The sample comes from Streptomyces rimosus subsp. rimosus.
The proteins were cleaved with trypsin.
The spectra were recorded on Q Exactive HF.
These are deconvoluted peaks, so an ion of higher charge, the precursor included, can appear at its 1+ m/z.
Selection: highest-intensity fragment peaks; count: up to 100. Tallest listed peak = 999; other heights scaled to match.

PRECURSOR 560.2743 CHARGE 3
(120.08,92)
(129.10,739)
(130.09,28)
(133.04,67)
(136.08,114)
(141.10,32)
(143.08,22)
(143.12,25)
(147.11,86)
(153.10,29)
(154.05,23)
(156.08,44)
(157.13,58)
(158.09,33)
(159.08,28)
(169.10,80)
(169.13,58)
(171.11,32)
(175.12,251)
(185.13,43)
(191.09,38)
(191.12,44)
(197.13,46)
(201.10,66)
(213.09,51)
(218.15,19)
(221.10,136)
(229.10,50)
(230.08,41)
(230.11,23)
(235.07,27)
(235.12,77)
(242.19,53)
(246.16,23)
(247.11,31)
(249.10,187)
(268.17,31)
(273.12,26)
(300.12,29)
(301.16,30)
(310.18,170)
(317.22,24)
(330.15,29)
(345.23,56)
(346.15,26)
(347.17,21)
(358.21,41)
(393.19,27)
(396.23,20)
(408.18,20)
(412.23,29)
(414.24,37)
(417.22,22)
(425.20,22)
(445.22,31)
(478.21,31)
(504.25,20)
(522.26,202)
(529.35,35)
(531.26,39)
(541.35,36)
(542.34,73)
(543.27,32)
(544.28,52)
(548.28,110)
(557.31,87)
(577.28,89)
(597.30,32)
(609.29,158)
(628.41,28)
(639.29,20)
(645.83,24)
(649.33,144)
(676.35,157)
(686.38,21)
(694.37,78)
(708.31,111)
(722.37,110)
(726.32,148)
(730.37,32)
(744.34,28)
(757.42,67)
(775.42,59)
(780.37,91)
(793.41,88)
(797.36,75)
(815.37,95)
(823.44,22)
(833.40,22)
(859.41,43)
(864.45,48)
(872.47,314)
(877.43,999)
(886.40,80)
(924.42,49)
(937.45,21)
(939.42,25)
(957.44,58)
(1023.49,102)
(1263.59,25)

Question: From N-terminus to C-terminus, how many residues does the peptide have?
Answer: Number of residues: 16.

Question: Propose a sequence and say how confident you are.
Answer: HPGTYTSAAALSPDYK
Est. probability: 99%

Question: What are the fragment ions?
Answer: {"129.10": "y1-H2O", "130.09": "y1-NH3", "136.08": "Y immonium", "147.11": "y1", "230.11": "internal SAA", "235.12": "b2", "300.12": "internal SPD", "310.18": "y2", "393.19": "b4", "408.18": "b8 2+", "425.20": "y3", "504.25": "y4-H2O", "522.26": "y4", "609.29": "y5", "639.29": "b6-H2O", "722.37": "y6", "726.32": "b7-H2O", "744.34": "b7", "793.41": "y7", "797.36": "b8-H2O", "815.37": "b8", "864.45": "y8", "886.40": "b9", "939.42": "b10-H2O", "957.44": "b10"}

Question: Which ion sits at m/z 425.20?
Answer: m/z 425.20 is due to y3, that is, the last 3 residues (DYK), charge 1+.

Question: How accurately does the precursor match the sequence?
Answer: Calculated m/z: 560.2739; error: +0.7 ppm.